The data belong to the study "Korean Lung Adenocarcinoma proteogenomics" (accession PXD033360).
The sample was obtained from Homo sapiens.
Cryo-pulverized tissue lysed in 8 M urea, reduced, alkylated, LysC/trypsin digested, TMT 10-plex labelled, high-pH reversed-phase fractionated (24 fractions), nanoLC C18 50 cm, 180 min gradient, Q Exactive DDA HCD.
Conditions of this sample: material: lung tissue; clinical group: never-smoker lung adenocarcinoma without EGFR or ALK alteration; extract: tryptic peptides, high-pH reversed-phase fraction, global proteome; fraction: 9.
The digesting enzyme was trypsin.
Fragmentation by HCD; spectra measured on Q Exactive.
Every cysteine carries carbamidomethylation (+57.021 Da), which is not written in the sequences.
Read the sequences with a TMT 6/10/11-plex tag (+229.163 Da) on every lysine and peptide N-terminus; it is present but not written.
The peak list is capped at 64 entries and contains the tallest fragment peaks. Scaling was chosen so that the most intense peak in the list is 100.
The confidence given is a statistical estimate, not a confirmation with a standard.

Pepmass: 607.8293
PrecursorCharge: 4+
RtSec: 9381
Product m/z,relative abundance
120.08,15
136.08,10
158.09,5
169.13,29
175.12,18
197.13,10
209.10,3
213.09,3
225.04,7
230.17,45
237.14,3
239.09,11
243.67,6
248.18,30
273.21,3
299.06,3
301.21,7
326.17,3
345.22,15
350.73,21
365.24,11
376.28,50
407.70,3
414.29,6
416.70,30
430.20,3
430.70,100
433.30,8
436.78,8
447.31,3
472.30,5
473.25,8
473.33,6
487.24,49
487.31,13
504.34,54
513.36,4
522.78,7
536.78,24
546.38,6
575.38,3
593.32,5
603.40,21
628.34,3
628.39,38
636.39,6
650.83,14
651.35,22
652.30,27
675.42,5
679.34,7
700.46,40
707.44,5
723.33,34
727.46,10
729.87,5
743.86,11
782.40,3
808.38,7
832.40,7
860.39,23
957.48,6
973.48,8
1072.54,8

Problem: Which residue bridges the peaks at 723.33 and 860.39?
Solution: The residue mass of histidine (H) is 137.06, which matches the gap of 137.06.

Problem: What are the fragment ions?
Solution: 120.08 imm. F | 169.13 int PV-CO | 197.13 int PV | 209.10 int AH | 230.17 whole tag | 350.73 y4 2+ | 376.28 y1 | 430.70 b5 2+ | 487.24 b6 2+ | 487.31 y2-NH3 | 504.34 y2 | 536.78 b7 2+ | 593.32 b8 2+ | 603.40 y3 | 650.83 b9 2+ | 652.30 b3 | 679.34 b10 2+ | 700.46 y4 | 723.33 b4 | 743.86 b11 2+ | 808.38 b12 2+ | 832.40 a5 | 860.39 b5 | 973.48 b6 | 1072.54 b7

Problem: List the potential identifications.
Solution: FCDAHLVLDGEEIPVQK (0.99)

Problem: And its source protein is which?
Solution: Gigaxonin (GAN, Q9H2C0), residues 29 to 45.

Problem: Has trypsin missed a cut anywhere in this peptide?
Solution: None present.